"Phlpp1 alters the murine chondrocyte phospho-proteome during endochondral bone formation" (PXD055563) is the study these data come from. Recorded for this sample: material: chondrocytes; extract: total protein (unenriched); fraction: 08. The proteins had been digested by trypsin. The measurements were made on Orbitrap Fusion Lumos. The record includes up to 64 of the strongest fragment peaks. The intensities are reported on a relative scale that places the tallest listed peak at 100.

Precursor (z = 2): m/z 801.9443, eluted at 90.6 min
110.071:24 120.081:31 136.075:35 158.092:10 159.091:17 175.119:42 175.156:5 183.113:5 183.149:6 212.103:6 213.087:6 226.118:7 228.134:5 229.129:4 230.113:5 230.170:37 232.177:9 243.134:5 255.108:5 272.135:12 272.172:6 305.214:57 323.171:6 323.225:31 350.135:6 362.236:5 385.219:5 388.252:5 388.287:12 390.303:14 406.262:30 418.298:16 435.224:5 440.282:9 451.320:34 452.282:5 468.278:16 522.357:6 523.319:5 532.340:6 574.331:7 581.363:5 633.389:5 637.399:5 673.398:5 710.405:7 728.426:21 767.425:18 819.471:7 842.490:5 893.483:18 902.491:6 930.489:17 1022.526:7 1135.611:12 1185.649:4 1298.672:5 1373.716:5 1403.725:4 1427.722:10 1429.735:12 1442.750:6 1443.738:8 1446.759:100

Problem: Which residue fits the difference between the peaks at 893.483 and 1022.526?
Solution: Gap: 129.043 | Match: glutamate (E) | Residue mass: 129.043

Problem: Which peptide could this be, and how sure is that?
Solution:
#1 [TMTpro]-YLEGYVATLNR (0.99)

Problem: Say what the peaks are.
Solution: y1 (175.119) | y5 (574.331) | y6 (673.398) | y8 (893.483) | y9 (1022.526) | y10 (1135.611) | b1 (468.278) | b2 (581.363) | b3 (710.405) | b4 (767.425) | b5 (930.489) | y1-NH3 (158.092) | y2-NH3 (272.135) | y3-NH3 (385.219) | a1 (440.282) | a5 (902.491) | int EGY (350.135) | int YVAT (435.224) | imm. Y (136.075) | cleaved tag (305.214)

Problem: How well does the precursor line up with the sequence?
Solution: Calculated m/z 801.9442 implies an error of +0.2 ppm.

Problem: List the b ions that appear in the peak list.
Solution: b1, b2, b3, b4 and b5.

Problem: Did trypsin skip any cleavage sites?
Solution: No site was missed.

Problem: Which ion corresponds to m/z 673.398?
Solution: The m/z 673.398 peak is y6, meaning the last 6 residues (VATLNR), charge 1+.